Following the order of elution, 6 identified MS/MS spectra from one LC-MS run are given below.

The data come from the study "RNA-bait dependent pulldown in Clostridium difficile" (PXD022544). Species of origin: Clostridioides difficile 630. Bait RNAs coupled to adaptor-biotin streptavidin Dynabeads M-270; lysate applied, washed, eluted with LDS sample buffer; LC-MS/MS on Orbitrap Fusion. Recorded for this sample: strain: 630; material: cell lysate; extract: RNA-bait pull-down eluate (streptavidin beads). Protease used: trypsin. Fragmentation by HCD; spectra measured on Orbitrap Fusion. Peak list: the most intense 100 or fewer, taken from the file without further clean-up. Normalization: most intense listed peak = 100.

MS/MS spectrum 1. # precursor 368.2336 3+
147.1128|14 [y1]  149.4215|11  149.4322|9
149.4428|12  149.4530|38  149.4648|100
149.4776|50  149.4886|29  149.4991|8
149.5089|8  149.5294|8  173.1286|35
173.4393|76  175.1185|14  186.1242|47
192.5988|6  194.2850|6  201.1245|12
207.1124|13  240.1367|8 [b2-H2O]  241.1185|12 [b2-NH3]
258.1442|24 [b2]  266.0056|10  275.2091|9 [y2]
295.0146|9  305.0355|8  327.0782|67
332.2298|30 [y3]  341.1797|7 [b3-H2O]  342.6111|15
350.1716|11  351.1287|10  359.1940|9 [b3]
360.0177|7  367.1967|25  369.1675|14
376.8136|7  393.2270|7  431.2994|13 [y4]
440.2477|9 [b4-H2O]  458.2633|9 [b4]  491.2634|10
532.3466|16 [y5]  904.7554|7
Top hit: KETVITVGKK
P(correct): 99%
Theoretical neutral mass: 1101.6758 Da; Mass error: +2.9 ppm; Order not shown by the fragments: K1-E2

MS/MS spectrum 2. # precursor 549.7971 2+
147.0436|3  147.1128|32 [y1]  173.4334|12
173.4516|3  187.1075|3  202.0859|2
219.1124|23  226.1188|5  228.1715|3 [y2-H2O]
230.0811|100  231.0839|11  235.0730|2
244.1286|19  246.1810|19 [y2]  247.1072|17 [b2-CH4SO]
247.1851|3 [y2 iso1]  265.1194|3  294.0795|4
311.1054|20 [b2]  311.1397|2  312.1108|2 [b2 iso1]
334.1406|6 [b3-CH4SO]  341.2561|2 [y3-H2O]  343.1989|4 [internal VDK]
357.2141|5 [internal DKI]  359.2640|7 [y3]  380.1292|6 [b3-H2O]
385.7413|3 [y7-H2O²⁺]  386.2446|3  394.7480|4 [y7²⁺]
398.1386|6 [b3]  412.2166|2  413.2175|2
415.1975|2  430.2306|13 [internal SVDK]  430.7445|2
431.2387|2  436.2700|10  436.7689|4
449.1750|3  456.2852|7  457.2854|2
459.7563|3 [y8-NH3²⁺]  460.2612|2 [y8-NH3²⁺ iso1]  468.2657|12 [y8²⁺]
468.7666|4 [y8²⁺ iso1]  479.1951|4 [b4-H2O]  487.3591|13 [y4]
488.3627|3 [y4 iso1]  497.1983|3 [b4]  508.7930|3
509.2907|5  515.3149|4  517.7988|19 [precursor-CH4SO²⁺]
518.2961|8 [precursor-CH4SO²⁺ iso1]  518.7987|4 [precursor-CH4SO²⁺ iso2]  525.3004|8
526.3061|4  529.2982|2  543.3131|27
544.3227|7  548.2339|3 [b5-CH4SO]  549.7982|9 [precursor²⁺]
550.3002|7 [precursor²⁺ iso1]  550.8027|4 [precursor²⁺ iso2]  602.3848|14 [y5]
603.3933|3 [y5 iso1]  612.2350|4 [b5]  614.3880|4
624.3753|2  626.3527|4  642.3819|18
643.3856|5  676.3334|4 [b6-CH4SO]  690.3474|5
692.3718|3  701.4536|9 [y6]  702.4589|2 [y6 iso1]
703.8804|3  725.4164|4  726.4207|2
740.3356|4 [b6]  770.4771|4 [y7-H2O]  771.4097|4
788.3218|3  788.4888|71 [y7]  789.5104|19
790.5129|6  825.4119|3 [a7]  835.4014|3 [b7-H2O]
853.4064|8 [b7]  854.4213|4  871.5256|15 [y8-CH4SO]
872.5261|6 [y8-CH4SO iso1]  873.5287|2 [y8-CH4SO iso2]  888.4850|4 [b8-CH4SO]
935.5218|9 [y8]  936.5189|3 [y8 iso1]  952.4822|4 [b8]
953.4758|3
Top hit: YM(ox)SVDKIVK
P(correct): 99%
Theoretical neutral mass: 1097.5791 Da; Mass error: +0.5 ppm; Order not shown by the fragments: none

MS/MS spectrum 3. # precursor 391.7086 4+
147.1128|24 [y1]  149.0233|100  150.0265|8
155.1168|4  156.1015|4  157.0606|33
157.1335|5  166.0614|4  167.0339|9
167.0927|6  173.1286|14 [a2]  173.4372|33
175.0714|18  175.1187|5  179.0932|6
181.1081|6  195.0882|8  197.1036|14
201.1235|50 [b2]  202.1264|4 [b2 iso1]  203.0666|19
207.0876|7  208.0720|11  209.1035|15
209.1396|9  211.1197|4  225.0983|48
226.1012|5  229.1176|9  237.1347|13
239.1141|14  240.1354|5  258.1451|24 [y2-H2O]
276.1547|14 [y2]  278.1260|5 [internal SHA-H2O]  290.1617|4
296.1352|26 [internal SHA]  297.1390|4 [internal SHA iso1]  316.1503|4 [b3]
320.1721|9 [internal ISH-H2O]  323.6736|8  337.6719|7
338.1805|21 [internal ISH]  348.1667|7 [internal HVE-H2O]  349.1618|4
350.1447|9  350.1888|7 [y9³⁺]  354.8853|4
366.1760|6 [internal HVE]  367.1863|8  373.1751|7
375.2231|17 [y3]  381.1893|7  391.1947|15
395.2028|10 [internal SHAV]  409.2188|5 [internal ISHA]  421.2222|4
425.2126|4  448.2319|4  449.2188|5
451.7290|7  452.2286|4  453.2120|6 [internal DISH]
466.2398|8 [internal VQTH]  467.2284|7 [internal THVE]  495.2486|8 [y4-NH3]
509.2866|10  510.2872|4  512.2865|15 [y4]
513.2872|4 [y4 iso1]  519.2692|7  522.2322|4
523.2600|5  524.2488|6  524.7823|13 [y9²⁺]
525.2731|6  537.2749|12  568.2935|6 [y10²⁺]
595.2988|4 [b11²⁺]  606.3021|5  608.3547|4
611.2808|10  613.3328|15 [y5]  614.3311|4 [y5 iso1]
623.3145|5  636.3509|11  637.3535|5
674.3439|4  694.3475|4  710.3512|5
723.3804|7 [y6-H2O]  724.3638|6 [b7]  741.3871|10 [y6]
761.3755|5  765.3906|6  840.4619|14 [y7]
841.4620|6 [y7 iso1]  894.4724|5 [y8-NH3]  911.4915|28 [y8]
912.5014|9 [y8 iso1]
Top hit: LSDISHAVQTHVEK
P(correct): 99%
Theoretical neutral mass: 1562.8053 Da; Mass error: +0.0 ppm; Order not shown by the fragments: L1-S2

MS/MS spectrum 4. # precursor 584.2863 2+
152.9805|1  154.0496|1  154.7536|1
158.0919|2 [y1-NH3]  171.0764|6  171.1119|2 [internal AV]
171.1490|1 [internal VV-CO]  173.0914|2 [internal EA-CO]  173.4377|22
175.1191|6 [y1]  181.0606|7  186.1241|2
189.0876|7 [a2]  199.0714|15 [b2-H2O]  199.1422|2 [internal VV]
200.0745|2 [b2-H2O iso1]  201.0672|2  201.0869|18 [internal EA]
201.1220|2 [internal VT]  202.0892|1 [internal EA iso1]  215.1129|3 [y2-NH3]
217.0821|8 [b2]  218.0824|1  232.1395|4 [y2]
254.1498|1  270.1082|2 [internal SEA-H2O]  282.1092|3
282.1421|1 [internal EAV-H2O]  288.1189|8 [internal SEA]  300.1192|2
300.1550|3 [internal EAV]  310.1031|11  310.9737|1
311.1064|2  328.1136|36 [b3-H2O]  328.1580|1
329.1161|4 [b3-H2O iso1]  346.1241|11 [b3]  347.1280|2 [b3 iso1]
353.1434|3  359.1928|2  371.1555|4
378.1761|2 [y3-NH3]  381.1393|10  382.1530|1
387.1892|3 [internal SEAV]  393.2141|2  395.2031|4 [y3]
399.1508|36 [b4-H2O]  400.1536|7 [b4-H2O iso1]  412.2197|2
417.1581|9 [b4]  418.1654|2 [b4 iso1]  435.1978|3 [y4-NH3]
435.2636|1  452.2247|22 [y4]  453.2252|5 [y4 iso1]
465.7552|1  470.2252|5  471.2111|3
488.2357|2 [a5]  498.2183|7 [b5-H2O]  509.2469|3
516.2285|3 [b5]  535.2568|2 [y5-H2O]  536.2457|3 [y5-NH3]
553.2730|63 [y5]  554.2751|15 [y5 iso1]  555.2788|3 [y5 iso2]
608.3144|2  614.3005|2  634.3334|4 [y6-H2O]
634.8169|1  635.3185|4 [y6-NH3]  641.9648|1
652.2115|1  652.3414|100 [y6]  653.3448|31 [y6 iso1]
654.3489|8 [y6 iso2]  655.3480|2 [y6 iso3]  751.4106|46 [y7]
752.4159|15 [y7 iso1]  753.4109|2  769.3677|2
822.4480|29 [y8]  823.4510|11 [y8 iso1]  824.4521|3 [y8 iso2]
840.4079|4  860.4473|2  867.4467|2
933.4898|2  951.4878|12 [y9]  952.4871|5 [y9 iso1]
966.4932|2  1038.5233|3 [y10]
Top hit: ESEAVVTGYGR
P(correct): 99%
Theoretical neutral mass: 1166.5568 Da; Mass error: +1.1 ppm; Order not shown by the fragments: none

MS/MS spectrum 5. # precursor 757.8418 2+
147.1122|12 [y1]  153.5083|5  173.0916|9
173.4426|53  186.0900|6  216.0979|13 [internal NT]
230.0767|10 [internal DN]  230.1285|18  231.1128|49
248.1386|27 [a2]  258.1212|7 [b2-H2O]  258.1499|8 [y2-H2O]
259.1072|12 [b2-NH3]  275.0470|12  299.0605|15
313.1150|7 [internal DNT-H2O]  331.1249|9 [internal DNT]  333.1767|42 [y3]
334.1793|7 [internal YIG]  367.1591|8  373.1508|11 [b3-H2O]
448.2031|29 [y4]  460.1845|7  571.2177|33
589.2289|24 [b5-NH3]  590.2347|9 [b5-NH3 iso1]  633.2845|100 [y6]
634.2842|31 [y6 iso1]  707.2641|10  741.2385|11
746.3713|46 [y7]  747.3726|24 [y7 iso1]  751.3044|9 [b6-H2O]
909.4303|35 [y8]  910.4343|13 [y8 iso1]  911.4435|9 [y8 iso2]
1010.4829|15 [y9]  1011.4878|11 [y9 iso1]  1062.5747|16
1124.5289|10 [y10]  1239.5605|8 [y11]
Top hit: QFDNTYIGQDGEK
P(correct): 99%
Theoretical neutral mass: 1513.6685 Da; Mass error: +0.4 ppm; Order not shown by the fragments: Q1-F2, G8-Q9, G11-E12

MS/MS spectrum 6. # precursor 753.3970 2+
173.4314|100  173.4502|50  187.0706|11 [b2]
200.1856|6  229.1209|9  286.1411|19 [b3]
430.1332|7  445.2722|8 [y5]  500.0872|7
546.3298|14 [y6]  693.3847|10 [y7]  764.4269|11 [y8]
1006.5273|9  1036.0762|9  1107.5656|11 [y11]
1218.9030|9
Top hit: GEVIDEVAFTGGLAK
P(correct): 99%
Theoretical neutral mass: 1504.7773 Da; Mass error: +1.4 ppm; Order not shown by the fragments: G1-E2, D5-V7, G11-K15